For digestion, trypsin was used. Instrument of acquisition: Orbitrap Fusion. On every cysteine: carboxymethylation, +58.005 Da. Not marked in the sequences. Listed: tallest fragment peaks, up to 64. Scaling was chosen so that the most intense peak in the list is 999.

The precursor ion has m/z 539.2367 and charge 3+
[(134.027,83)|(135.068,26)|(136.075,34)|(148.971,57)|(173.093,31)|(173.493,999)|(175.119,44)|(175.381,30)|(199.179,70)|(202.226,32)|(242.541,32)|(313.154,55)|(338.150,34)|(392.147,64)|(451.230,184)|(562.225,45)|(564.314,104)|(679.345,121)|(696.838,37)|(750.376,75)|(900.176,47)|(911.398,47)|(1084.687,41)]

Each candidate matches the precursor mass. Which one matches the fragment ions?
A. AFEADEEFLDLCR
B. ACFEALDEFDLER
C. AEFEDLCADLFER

AEFEDLCADLFER, labeled C.

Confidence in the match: 0.99
Peak labels:
  173.093 a2
  175.119 y1
  392.147 internal FED
  451.230 y3
  564.314 y4
  679.345 y5
  750.376 y6
  911.398 y7